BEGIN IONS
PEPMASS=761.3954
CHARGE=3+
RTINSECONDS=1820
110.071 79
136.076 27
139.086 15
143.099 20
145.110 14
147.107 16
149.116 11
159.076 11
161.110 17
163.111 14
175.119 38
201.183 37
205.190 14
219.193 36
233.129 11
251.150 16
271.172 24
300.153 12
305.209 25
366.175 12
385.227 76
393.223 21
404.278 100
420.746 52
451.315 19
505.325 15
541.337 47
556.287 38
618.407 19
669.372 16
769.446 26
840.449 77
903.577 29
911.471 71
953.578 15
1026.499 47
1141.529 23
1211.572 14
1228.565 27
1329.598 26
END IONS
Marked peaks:
175.119  y(1)
393.223  y(3)
556.287  y(4)
669.372  y(5)
840.449  y(7)
911.471  y(8)
1026.499  y(9)
1141.529  y(10)
1228.565  y(11)
1329.598  y(12)
404.278  b(1)
541.337  b(2)
271.172  b(2) 2+
769.446  b(4)
385.227  b(4) 2+
420.746  b(5) 2+
953.578  b(6)
251.150  int HL
300.153  int LDA
366.175  int HLD
110.071  immonium H
136.076  immonium Y
305.209  tag ion
Assignment: (itraq8)-VHLDAITSDN(deam)AGNIYAFR
Certainty: very high
PTMs: an iTRAQ 8-plex tag on the N-terminus and deamidation on N10 | Explained intensity: 74% | Bond coverage: 14 of 17 | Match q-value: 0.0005 | Protein: Hemopexin (A0A3Q1EJR0) | Residues: 273-290 | Precursor neutral mass: 2281.164 Da | Stretches of unproven order: L3-D4, G12-N13, A16-F17

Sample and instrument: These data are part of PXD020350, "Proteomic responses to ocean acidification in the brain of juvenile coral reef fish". organism=Acanthochromis polyacanthus. Protease for the digest: trypsin. Measurements were performed with Q Exactive HF as the instrument.